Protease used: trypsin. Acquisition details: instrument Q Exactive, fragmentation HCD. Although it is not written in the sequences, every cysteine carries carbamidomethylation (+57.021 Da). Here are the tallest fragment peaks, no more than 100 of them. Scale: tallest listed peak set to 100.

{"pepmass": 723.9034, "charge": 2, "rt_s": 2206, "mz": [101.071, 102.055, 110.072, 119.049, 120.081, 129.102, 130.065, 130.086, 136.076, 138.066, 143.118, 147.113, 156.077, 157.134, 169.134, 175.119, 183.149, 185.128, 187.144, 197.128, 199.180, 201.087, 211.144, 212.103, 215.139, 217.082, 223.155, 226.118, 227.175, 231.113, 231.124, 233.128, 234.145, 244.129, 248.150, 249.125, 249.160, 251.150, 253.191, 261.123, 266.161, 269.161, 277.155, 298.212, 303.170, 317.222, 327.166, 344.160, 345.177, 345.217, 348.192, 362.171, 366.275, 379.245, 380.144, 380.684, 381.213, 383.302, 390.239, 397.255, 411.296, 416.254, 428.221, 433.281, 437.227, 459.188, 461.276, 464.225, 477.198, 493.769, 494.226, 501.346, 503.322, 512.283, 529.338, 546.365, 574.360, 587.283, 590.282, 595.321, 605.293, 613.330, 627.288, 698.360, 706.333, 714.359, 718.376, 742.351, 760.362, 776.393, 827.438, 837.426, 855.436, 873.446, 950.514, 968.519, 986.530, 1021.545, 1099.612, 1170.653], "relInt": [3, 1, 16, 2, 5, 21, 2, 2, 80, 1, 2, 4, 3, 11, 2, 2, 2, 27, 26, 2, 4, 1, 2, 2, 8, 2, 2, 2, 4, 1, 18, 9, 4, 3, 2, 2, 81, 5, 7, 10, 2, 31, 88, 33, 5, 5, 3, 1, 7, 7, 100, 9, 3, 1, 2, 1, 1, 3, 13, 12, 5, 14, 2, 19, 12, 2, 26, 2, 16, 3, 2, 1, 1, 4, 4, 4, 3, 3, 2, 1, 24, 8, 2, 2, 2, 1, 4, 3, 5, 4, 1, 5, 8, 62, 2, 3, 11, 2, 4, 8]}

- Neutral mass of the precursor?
  1445.792 Da = 2 × (m/z − 1.00728).

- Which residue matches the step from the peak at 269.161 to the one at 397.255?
  The separation is 128.094, consistent with lysine (K) at residue mass 128.095.

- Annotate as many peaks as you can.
  269.16 (y(2)), 397.26 (y(3)), 512.28 (y(4)), 613.33 (y(5)), 776.39 (y(6)), 873.45 (y(7)), 437.23 (y(7)(2+)), 986.53 (y(8)), 493.77 (y(8)(2+)), 1099.61 (y(9)), 1170.65 (y(10)), 277.16 (b(2)), 348.19 (b(3)), 461.28 (b(4)), 574.36 (b(5)), 251.15 (y(2)-18), 379.25 (y(3)-18), 595.32 (y(5)-18), 855.44 (y(7)-18), 428.22 (y(7)-18(2+)), 968.52 (y(8)-18), 249.16 (a(2)), 433.28 (a(4)), 546.37 (a(5)), 157.13 (internal LA-28), 183.15 (internal LP-28), 185.13 (internal LA), 199.18 (internal LL-28), 211.14 (internal LP), 217.08 (internal TD), 227.18 (internal LL), 233.13 (internal PY-28), 244.13 (internal DK), 261.12 (internal PY), 266.16 (internal KH), 298.21 (internal LAL), 327.17 (internal TDK-18), 344.16 (internal PYT-18), 345.18 (internal TDK), 362.17 (internal PYT), 380.14 (internal YTD), 411.30 (internal LALL), 477.20 (internal PYTD), 605.29 (internal PYTDK), 742.35 (internal PYTDKH), 110.07 (immonium H), 136.08 (immonium Y)

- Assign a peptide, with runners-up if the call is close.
  YLALLPYTDKHL [firm, 99%]

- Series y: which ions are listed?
  y2, y3, y4, y5, y6, y7, y8, y9 and y10.

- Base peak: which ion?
  m/z: 348.192 | Ion: b(3) | Description: the first 3 residues (YLA), charge 1+

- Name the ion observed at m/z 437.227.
  m/z 437.227 is due to y(7)(2+), that is, the last 7 residues (PYTDKHL), charge 2+.

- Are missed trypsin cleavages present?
  1 skipped, after K10.